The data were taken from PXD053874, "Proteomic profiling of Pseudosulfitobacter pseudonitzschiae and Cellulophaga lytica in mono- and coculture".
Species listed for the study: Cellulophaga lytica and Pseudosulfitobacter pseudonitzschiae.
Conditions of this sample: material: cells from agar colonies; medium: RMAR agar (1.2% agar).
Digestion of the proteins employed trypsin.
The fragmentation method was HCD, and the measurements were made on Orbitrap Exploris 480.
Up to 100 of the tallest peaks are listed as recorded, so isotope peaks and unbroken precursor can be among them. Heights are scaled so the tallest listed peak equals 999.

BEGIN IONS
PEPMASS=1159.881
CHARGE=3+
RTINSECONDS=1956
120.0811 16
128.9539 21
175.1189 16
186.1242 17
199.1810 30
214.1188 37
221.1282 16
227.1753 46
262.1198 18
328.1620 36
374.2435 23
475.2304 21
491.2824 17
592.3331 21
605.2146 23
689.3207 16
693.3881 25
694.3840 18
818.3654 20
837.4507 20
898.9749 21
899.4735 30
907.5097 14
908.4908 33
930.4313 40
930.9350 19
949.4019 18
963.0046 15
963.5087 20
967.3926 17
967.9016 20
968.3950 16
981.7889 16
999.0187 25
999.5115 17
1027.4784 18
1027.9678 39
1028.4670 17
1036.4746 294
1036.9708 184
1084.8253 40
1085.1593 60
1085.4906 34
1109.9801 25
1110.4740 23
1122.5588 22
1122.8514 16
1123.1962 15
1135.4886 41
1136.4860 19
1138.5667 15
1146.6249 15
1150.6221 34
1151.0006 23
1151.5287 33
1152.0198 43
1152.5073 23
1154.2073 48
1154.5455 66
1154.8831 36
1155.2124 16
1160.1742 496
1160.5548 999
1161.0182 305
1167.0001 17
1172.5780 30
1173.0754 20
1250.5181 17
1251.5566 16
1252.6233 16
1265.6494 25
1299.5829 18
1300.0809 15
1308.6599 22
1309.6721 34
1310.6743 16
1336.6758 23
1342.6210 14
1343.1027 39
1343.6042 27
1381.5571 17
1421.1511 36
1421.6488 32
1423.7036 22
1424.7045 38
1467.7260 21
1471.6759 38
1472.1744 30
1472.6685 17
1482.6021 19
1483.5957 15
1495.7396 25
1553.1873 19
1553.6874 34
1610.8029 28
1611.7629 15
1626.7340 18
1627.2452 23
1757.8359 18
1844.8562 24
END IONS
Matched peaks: 175.1189 [y1]; 689.3207 [y5]; 818.3654 [y6]; 949.4019 [y7]; 1135.4886 [y8]; 1250.5181 [y9]; 1381.5571 [y10]; 1482.6021 [y11]; 967.3926 [y16++]; 1109.9801 [y19++]; 1342.6210 [y23++]; 227.1753 [b2]; 374.2435 [b3]; 1146.6249 [b10]; 898.9749 [b16++]; 963.0046 [b18++]; 199.1810 [a2]; 1154.2073 [precursor-NH3+++]; 120.0811 [immonium F]; 899.4735 [b16++ iso1]; 963.5087 [b18++ iso1]; 967.9016 [y16++ iso1]; 968.3950 [y16++ iso2]; 1110.4740 [y19++ iso1]; 1136.4860 [y8 iso1]; 1154.5455 [precursor-NH3+++ iso1]; 1154.8831 [precursor-NH3+++ iso2]; 1155.2124 [precursor-NH3+++ iso3]; 1483.5957 [y11 iso1]
Sequence: ILFYTGVSHKIGEVHDGAATMDWMEQEQER (confidence 0.99)
Modified residues: none
Formula: C152H229N41O49S2
Theoretical neutral mass: 3476.6129 Da
Matched intensity: 15%
Cleavages seen: 16 of 29
Source protein: Elongation factor G (fusA, F0REZ0)
Protein's organism: Cellulophaga lytica
Precursor neutral mass: 3476.621 Da
Stretches of unproven order: Y4-V7, S8-K10, G12-V14, H15-D16, G17-A18, Q26-E29
Likely interfering peptide: TFPDYNDMADNKAYLESVAR, 2+, precursor 1160.53. Ions: 837.4507 [y7]; 908.4908 [y8]; 1150.6221 [y10]; 1265.6494 [y11]; 1467.7260 [y13]